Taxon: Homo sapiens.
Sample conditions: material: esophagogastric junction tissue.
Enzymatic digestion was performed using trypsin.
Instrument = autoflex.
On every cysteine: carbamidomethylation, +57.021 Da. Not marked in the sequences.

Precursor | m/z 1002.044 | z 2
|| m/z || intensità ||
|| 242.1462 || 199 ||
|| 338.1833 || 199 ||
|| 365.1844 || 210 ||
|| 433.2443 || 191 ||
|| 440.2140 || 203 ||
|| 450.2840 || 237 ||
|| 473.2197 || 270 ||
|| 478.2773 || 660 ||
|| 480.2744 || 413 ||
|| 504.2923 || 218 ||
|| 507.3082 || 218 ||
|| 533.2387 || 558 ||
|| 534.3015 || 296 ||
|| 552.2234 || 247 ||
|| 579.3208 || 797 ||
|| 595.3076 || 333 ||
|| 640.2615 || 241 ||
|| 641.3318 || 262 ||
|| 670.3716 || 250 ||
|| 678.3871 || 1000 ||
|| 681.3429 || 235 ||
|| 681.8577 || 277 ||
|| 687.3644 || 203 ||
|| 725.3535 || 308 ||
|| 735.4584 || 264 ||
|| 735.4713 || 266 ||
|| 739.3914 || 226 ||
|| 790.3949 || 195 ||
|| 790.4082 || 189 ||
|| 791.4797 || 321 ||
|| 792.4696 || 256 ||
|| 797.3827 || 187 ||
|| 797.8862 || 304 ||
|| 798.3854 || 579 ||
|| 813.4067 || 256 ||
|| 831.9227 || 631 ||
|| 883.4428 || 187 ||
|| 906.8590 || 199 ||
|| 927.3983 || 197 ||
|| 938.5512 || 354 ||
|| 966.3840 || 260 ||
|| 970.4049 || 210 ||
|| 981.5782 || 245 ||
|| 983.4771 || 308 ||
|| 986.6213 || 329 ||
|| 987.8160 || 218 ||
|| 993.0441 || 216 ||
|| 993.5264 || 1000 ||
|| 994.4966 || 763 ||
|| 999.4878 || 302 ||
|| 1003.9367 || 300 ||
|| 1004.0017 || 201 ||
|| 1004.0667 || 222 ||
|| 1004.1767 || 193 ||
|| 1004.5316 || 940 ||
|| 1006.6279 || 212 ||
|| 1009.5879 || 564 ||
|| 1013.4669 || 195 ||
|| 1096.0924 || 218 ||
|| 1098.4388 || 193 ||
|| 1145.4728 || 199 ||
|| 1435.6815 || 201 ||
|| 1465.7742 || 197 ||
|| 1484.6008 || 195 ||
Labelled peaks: 790.4082 is y8+ | 994.4966 is y10+ +GF | 831.9227 is y16++ | 242.1462 is b3+ +IGA | 478.2773 is b5+ +VH | 579.3208 is b6+ +T | 678.3871 is b7+ +V | 791.4797 is b8+ +I | 938.5512 is b9+ +F | 1009.5879 is b10+ +A | 450.2840 is a5+ | 993.0441 is precursor-H2O++ | 993.5264 is precursor-NH3++ | 338.1833 is int. VHT
Ranking:
#1 IGAVHTVIFAGFSAESLAGR [0.90]
Modified residues: none
Explained intensity: 35%
Bond coverage: 9 of 19
Source protein: Acetyl-coenzyme A synthetase 2-like, mitochondrial (ACSS1, Q9NUB1)
Organism: Homo sapiens